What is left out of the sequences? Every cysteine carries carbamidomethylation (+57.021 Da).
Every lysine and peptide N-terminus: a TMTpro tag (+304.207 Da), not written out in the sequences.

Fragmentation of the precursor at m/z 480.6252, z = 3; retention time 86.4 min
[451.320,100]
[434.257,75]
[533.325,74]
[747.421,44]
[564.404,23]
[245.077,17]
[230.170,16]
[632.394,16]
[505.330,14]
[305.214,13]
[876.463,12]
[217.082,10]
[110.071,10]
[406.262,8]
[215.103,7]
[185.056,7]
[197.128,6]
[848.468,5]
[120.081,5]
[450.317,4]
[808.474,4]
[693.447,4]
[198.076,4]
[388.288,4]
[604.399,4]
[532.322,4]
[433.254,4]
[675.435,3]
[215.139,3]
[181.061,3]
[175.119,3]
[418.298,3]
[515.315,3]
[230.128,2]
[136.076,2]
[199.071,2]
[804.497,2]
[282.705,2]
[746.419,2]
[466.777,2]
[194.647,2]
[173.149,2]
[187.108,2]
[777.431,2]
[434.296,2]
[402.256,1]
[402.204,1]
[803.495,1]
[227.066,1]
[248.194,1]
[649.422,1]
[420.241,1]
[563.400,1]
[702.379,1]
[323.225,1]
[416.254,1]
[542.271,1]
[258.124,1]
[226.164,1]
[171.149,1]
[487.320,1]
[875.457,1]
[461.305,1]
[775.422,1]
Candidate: EVVDELK
Match probability: 99%
Modified residues: only the fixed ones | Chemical formula: C52[13C]14H112N10[15N]4O20 | Calculated monoisotopic mass: 1438.8528 Da | Error: +0.6 ppm | Intensity explained: 79% | Backbone bonds with an ion: 6 of 6 | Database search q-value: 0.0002 | Observed mass: 1438.854 Da | Order taken from the database: none
Fragment ions: y1 = 451.320, y1 2+ = 226.164, y2 = 564.404, y2 2+ = 282.705, y3 = 693.447, y4 = 808.474, b1 = 434.257, b2 = 533.325, b3 = 632.394, b4 = 747.421, b5 = 876.463, y1-NH3 = 434.296, y3-H2O = 675.435, b2-H2O = 515.315, a1 = 406.262, a2 = 505.330, a3 = 604.399, a5 = 848.468, internal VD-CO = 187.108, internal VD = 215.103, internal DE-CO = 217.082, internal DE-H2O = 227.066, internal DE = 245.077, whole tag = 305.214

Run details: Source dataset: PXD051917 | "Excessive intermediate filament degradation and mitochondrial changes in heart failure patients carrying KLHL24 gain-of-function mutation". The biological material was derived from Homo sapiens. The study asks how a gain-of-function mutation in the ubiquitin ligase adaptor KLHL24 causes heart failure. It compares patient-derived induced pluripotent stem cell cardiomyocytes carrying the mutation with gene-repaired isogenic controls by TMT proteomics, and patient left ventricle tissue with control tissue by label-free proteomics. Cleavage enzyme: trypsin. Instrument = Orbitrap Exploris 480; fragmentation = HCD.